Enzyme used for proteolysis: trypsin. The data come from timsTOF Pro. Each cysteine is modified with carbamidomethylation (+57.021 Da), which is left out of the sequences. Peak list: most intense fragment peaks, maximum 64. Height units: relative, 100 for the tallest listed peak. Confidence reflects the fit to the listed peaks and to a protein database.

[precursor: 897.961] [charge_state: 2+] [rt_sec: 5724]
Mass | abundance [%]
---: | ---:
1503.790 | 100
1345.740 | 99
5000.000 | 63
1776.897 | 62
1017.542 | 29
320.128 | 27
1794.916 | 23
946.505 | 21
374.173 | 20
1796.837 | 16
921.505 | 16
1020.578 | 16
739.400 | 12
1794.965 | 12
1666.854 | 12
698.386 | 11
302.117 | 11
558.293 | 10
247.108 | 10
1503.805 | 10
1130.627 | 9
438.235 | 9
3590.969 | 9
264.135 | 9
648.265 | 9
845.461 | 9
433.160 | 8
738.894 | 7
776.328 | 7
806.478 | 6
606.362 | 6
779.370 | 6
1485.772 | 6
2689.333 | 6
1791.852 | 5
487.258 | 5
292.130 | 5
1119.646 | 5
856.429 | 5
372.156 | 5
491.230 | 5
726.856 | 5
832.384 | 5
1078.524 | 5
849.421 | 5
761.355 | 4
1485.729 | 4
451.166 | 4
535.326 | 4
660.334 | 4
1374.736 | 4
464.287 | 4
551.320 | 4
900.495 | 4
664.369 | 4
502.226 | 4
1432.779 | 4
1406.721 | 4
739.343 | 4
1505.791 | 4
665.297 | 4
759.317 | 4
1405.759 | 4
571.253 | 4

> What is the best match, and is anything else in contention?
QYPFELATFFLYQK
Probability correct: 0.99

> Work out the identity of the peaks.
m/z 264.14: a2
m/z 292.13: b2
m/z 372.16: b3-NH3
m/z 374.17: int(PFE)
m/z 438.24: y3
m/z 487.26: int(PFEL)
m/z 551.32: y4
m/z 558.29: int(PFELA)
m/z 648.27: b5-NH3
m/z 665.30: b5
m/z 698.39: y5
m/z 761.36: b6-NH3
m/z 832.38: b7-NH3
m/z 845.46: y6
m/z 849.42: b7
m/z 946.51: y7
m/z 1017.54: y8
m/z 1130.63: y9
m/z 1485.77: y12-H2O
m/z 1503.79: y12
m/z 1666.85: y13
m/z 1794.92: p

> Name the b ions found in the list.
b2, b5 and b7.

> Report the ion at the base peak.
The peak at m/z 1503.790 comes from y12, that is, the last 12 residues (PFELATFFLYQK), charge 1+.

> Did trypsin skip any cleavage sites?
The peptide contains none.

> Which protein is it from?
DNA-dependent protein kinase catalytic subunit (EDS130_LOCUS3194, A0A813QJ81, Adineta ricciae), residues 3218 to 3231 (other genes whose proteins hold it: 21).